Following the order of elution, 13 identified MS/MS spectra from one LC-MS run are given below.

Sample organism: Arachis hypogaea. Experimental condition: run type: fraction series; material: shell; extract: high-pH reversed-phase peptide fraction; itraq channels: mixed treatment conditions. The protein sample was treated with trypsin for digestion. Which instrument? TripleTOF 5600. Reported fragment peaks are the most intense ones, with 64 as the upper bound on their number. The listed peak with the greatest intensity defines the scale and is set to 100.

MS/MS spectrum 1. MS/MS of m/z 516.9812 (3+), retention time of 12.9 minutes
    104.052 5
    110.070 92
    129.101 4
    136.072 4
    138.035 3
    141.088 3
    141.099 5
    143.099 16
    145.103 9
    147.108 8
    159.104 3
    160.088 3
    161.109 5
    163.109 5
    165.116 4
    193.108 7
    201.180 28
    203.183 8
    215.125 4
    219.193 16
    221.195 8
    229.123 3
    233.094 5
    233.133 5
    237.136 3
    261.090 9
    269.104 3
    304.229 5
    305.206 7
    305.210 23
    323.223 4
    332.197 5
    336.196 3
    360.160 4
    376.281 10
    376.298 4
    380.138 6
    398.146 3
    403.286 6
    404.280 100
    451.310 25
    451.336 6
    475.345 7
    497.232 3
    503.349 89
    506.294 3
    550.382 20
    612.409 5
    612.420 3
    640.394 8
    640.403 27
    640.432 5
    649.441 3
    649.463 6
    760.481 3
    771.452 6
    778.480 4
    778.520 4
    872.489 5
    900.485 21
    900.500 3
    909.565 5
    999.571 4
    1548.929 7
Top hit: [+304.2054]-VVHMEVVK[+304.2054] (prob. 99%)
Theoretical neutral mass: 1547.9319 Da
Matched intensity: 68%
Bonds covered: 7 of 7
Observed mass: 1547.922 Da
Fragment matches:
451.310: y1+
550.382: y2+
649.463: y3+
404.280: b1+
503.349: b2+
640.403: b3+
771.452: b4+
900.485: b5+
999.571: b6+
760.481: y4-H2O+
376.281: a1+
475.345: a2+
612.409: a3+
872.489: a5+
1548.929: prec+
233.094: internal-ME-CO
237.136: internal-VH
261.090: internal-ME
269.104: internal-HM
360.160: internal-MEV
380.138: internal-HME-H2O
398.146: internal-HME
104.052: immonium M
110.070: immonium H
305.210: intact tag

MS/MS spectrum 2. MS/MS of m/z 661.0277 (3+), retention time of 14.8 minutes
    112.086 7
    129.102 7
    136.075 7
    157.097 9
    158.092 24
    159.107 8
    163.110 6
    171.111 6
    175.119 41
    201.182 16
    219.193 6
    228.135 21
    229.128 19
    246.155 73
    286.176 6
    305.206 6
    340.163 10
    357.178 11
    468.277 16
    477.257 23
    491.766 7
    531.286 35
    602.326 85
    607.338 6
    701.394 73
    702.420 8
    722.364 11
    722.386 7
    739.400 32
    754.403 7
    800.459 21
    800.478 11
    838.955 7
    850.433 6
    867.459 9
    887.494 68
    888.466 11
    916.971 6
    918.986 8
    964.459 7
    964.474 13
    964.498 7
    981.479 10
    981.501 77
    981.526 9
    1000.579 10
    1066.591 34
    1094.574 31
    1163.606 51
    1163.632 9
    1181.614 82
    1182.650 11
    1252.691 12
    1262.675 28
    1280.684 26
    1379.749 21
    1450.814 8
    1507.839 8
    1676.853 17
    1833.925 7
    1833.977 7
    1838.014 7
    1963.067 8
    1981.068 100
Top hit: [+304.2054]-YRDQNISVVAGVEAR (prob. 99%)
Theoretical neutral mass: 1980.0695 Da
Matched intensity: 81%
Bonds covered: 12 of 14
Observed mass: 1980.061 Da
Fragment matches:
175.119: y1+
246.155: y2+
531.286: y5+
602.326: y6+
701.394: y7+
800.459: y8+
887.494: y9+
1000.579: y10+
468.277: b1+
739.400: b3+
867.459: b4+
981.501: b5+
1094.574: b6+
1181.614: b7+
1280.684: b8+
1379.749: b9+
1450.814: b10+
754.403: b11++
158.092: y1-NH3+
229.128: y2-NH3+
722.386: b3-NH3+
850.433: b4-NH3+
964.474: b5-NH3+
1163.606: b7-H2O+
1262.675: b8-H2O+
1066.591: a6+
1252.691: a8+
1981.068: prec+
129.102: internal-GV-CO
157.097: internal-GV
171.111: internal-VA
228.135: internal-NI
286.176: internal-SVV
357.178: internal-AGVE
112.086: immonium R-NH3
136.075: immonium Y

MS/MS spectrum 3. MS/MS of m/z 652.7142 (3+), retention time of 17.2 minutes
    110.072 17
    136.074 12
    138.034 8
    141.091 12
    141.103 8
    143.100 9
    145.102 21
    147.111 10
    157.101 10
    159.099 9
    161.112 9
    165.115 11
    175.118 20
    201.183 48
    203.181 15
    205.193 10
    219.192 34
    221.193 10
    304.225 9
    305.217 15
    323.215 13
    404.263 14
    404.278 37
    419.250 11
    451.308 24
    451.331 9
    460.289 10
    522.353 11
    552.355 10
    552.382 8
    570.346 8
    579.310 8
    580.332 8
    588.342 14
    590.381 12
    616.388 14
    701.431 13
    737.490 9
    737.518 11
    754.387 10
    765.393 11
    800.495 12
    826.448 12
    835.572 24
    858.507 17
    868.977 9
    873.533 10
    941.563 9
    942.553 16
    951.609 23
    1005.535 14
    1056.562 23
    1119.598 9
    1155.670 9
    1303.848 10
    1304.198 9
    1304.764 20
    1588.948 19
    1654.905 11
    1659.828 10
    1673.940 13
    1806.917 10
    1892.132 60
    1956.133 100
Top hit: [+304.2054]-K[+304.2054]VDM[+15.9949]LEGVSVVR (prob. 90%)
Theoretical neutral mass: 1955.1335 Da
Matched intensity: 21%
Bonds covered: 6 of 11
Observed mass: 1955.121 Da
Fragment matches:
175.118: y1+
460.289: y4+
616.388: y6+
858.507: y8+
1005.535: y9+
737.518: b1+
951.609: b3+
1956.133: prec+

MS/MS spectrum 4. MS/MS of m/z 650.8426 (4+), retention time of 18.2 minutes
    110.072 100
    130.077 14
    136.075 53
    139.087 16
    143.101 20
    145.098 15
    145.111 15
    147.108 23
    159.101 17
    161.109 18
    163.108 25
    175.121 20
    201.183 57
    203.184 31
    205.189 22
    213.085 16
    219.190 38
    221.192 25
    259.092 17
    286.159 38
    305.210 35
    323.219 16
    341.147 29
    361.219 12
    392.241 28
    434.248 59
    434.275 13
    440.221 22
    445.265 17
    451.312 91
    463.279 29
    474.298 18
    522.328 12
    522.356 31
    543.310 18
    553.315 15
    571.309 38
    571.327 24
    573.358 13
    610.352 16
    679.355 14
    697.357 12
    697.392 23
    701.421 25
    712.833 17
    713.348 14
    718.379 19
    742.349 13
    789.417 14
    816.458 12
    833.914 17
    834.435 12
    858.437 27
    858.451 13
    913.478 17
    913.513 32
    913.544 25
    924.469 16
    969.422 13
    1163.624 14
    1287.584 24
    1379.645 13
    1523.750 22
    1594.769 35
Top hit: [+304.2054]-SAFSPEYSNHVAAVANEAK[+304.2054] (prob. 99%)
Theoretical neutral mass: 2599.3492 Da
Matched intensity: 35%
Bonds covered: 10 of 18
From protein: Alpha/beta hydrolase fold-3 domain-containing protein (Ahy_B10g103163, A0A444X3C5)
Observed mass: 2599.341 Da
Fragment matches:
451.312: y1+
522.356: y2+
713.348: y17+++
392.241: b1+
463.279: b2+
610.352: b3+
697.392: b4+
1287.584: b9+
712.833: b10++
1523.750: b11+
1594.769: b12+
445.265: b2-H2O+
679.355: b4-H2O+
110.072: immonium H
136.075: immonium Y
305.210: intact tag

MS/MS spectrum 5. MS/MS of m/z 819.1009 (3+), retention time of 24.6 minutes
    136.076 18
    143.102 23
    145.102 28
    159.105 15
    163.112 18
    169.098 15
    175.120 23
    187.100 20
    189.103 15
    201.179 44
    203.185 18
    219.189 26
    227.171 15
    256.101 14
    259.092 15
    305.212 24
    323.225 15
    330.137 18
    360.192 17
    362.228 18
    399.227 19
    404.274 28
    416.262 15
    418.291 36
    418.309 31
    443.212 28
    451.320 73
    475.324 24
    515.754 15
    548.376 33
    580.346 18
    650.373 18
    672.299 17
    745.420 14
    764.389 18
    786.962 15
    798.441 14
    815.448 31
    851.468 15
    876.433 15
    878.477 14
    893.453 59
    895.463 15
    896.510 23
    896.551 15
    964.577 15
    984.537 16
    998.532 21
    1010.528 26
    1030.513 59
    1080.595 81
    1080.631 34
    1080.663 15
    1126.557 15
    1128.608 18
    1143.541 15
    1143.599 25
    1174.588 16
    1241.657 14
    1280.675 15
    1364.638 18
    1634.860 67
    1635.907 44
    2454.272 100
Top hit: [+304.2054]-IGPNEPSELAIHENAYGLAR (prob. 99%)
Theoretical neutral mass: 2454.2810 Da
Matched intensity: 26%
Bonds covered: 11 of 19
Observed mass: 2454.281 Da
Fragment matches:
175.120: y1+
416.262: y4+
650.373: y6+
893.453: y8+
1030.513: y9+
515.754: y9++
1143.599: y10+
418.291: b1+
475.324: b2+
815.448: b5+
1128.608: b8+
1241.657: b9+
876.433: y8-NH3+
1126.557: y10-NH3+
798.441: b5-NH3+
136.076: immonium Y
305.212: intact tag

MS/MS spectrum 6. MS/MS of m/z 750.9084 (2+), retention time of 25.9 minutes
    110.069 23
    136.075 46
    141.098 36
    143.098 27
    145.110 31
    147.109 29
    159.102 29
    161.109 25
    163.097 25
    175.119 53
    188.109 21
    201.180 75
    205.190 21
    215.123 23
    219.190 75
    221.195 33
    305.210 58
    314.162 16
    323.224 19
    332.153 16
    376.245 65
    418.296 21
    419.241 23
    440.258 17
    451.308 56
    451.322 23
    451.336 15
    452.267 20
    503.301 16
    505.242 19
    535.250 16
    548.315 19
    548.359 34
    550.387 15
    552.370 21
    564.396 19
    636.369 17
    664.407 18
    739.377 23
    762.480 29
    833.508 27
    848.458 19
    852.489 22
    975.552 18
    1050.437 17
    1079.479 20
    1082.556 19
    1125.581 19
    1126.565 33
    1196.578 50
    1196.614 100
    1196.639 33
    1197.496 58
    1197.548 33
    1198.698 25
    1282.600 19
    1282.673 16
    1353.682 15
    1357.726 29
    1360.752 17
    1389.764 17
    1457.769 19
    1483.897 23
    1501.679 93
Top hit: [+304.2054]-ATATLAFMNTR (prob. 90%)
Theoretical neutral mass: 1499.8073 Da
Matched intensity: 10%
Bonds covered: 4 of 10
Observed mass: 1499.802 Da
Fragment matches:
175.119: y1+
1125.581: y10+
376.245: b1+
762.480: b5+
833.508: b6+

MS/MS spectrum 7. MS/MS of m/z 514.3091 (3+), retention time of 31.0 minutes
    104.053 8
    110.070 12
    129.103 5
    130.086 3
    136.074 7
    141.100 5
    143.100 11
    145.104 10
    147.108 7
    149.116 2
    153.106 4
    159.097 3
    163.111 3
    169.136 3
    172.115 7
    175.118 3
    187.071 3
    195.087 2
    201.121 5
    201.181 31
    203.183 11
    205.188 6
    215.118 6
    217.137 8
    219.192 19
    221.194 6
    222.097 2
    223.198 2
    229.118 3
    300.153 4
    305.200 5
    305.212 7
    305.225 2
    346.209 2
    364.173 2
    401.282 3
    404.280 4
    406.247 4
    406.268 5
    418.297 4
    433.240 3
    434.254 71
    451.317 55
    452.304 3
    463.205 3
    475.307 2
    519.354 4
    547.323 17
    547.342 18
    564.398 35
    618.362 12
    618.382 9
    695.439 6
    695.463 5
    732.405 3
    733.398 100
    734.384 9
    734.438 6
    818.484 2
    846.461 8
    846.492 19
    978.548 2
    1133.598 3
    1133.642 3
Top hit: [+304.2054]-EIADIMLK[+304.2054] (prob. 99%)
Theoretical neutral mass: 1539.9156 Da
Matched intensity: 55%
Bonds covered: 7 of 7
Observed mass: 1539.905 Da
Fragment matches:
451.317: y1+
564.398: y2+
695.439: y3+
434.254: b1+
547.342: b2+
618.382: b3+
733.398: b4+
846.492: b5+
406.268: a1+
519.354: a2+
187.071: internal-AD
201.121: internal-DI-CO
229.118: internal-DI
300.153: internal-IAD
104.053: immonium M
305.212: intact tag

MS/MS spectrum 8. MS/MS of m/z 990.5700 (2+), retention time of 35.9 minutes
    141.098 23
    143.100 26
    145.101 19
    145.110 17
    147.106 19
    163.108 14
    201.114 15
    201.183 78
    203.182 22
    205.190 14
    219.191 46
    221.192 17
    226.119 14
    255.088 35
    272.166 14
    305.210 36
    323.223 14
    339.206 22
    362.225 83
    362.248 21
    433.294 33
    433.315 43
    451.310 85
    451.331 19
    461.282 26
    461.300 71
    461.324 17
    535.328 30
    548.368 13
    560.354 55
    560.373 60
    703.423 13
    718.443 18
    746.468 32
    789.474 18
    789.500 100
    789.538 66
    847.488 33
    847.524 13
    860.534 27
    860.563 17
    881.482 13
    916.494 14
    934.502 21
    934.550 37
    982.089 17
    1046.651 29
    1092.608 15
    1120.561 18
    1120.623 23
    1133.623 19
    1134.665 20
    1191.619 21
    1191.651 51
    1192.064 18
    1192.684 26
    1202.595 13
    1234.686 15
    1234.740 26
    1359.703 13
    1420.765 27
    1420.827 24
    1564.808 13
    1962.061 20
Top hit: [+304.2054]-GVVWTSWAPQLK[+304.2054] (prob. 99%)
Theoretical neutral mass: 1979.1454 Da
Matched intensity: 38%
Bonds covered: 9 of 11
Observed mass: 1979.125 Da
Fragment matches:
451.310: y1+
789.500: y4+
860.563: y5+
1046.651: y6+
1234.686: y8+
1420.765: y9+
362.225: b1+
461.300: b2+
560.373: b3+
847.488: b5+
1120.623: b7+
1191.651: b8+
433.315: a2+
1092.608: a7+
305.210: intact tag

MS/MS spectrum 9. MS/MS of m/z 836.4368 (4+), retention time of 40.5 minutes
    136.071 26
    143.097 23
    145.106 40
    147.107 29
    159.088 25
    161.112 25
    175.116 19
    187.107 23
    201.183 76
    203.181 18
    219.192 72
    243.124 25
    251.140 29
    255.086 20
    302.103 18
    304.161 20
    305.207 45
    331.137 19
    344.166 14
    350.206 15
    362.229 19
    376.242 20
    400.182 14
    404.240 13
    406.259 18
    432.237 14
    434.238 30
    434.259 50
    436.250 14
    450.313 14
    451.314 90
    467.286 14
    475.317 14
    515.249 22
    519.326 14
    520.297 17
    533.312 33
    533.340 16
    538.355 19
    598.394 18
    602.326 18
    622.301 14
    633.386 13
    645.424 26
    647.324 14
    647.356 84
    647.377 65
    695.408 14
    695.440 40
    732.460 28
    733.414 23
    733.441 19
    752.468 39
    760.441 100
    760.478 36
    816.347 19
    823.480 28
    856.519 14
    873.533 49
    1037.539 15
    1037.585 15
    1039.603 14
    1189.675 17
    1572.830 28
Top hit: [+304.2054]-EVNLIQGNGEAGSIEQVNFSEAGPFK[+304.2054] (prob. 90%)
Theoretical neutral mass: 3341.7353 Da
Matched intensity: 30%
Bonds covered: 9 of 25
Observed mass: 3341.718 Da
Fragment matches:
451.314: y1+
598.394: y2+
695.440: y3+
752.468: y4+
520.297: y7++
434.259: b1+
647.377: b3+
760.441: b4+
873.533: b5+
856.519: b5-NH3+
406.259: a1+
732.460: a4+

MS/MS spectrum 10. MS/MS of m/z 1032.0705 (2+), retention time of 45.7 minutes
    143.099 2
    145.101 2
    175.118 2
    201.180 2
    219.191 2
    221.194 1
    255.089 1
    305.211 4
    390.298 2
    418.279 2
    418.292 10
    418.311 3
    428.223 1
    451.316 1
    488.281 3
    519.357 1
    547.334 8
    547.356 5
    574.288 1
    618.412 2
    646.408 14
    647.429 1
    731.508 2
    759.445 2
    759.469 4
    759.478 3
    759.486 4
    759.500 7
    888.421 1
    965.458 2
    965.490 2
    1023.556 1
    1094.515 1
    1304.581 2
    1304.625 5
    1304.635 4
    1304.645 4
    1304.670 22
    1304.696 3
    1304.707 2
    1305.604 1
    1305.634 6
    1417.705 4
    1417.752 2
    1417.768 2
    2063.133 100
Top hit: [+304.2054]-IEVIPIEYANEAIER (prob. 99%)
Theoretical neutral mass: 2062.1253 Da
Matched intensity: 63%
Bonds covered: 8 of 14
Observed mass: 2062.126 Da
Fragment matches:
175.118: y1+
488.281: y4+
965.458: y8+
1094.515: y9+
1304.645: y11+
1417.752: y12+
418.292: b1+
547.334: b2+
646.408: b3+
759.486: b4+
390.298: a1+
618.412: a3+
1023.556: prec-NH3++
2063.133: prec+
574.288: internal-PIEYA
305.211: intact tag

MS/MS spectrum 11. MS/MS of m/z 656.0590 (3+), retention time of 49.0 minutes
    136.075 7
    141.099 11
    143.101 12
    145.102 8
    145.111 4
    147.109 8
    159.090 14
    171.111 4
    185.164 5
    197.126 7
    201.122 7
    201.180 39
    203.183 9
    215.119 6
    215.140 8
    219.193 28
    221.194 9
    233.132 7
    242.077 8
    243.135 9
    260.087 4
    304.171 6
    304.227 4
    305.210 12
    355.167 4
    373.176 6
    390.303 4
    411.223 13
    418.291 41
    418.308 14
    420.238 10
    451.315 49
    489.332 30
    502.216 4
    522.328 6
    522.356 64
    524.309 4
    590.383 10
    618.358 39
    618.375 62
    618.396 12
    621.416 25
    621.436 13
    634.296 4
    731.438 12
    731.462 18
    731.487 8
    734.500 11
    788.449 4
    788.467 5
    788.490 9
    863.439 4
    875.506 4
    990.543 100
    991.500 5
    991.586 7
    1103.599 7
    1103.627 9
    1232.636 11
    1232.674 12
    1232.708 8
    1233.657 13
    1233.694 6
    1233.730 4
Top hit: [+304.2054]-LAEIGSDIELVAK[+304.2054] (prob. 99%)
Theoretical neutral mass: 1965.1608 Da
Matched intensity: 59%
Bonds covered: 12 of 12
From protein: Phospholipase A-2-activating protein (Ahy_B03g068150, A0A445A8S8)
Observed mass: 1965.155 Da
Fragment matches:
451.315: y1+
522.356: y2+
621.416: y3+
734.500: y4+
618.358: y9++
418.291: b1+
489.332: b2+
618.375: b3+
731.462: b4+
788.490: b5+
875.506: b6+
990.543: b7+
1103.627: b8+
1232.674: b9+
390.303: a1+
590.383: a3+
171.111: internal-IG
215.140: internal-EI-CO
242.077: internal-GSD-H2O
243.135: internal-EI
260.087: internal-GSD
305.210: intact tag

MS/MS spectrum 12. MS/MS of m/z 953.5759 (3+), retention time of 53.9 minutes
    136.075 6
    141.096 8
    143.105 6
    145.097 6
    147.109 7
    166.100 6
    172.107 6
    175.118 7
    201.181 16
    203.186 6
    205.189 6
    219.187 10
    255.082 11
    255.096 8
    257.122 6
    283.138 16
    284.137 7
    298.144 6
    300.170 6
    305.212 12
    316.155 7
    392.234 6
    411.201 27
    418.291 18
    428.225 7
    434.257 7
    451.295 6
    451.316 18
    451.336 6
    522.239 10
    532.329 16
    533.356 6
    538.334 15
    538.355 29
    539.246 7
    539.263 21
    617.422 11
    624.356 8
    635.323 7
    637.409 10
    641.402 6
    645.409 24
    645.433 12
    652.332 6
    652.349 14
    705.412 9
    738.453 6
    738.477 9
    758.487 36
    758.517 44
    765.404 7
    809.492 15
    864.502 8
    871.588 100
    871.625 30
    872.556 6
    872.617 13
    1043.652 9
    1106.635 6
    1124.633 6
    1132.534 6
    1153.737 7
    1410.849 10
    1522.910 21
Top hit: [+304.2054]-INILLPGQQQLLVSEVATVSK[+304.2054] (prob. 99%)
Theoretical neutral mass: 2857.7102 Da
Matched intensity: 43%
Bonds covered: 13 of 20
Observed mass: 2857.706 Da
Fragment matches:
451.316: y1+
538.355: y2+
637.409: y3+
738.477: y4+
809.492: y5+
1124.633: y8+
418.291: b1+
532.329: b2+
645.433: b3+
758.517: b4+
871.588: b5+
1153.737: b8+
1522.910: b11+
1106.635: y8-H2O+
617.422: a3+
283.138: internal-PGQ
305.212: intact tag

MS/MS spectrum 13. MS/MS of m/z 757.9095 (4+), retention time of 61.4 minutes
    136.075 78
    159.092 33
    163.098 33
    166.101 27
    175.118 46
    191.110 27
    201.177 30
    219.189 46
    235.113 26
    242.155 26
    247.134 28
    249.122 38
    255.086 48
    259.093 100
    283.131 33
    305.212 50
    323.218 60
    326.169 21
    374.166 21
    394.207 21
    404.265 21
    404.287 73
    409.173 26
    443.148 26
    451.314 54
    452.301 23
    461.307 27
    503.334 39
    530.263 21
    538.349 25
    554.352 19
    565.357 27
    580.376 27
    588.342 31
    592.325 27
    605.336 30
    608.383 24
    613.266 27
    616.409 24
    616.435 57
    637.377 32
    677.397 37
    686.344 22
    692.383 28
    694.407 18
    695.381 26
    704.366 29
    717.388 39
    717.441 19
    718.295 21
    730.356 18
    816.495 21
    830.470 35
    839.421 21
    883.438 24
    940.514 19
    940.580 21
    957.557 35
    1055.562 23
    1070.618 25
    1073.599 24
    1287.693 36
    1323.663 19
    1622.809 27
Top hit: [+304.2054]-VVLPEDLIDNETVTLDQIESNIVR (prob. 90%)
Theoretical neutral mass: 3027.6283 Da
Matched intensity: 22%
Bonds covered: 8 of 23
Observed mass: 3027.609 Da
Fragment matches:
175.118: y1+
588.342: y5+
717.388: y6+
830.470: y7+
1287.693: y11+
404.287: b1+
616.435: b3+
957.557: b6+
940.514: y8-H2O+
1055.562: y9-H2O+
305.212: intact tag